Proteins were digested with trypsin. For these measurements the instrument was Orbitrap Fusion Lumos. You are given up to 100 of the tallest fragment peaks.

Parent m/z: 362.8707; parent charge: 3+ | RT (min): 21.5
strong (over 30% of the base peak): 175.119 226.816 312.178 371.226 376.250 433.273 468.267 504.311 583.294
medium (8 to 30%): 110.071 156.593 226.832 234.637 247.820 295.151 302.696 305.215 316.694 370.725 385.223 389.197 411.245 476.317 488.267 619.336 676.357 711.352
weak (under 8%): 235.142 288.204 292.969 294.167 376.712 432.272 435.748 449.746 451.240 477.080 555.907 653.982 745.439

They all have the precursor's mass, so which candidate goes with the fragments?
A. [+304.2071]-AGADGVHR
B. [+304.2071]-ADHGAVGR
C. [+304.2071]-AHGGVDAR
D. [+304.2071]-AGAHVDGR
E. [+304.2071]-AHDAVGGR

A. For the b and y ions, the match counts are 13 for A, 3 for B, 3 for C, 7 for D and 3 for E.

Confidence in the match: confident, 99%
Explained peaks: 110.07: imm. H, 156.59: y2²⁺, 175.12: y1, 234.64: y4²⁺, 294.17: y2-H2O, 295.15: y2-NH3, 305.22: tag ion, 312.18: y2, 376.25: b1, 411.25: y3, 433.27: b2, 451.24: y4-NH3, 468.27: y4, 476.32: a3, 504.31: b3, 583.29: y5, 619.34: b4, 676.36: b5, 711.35: y7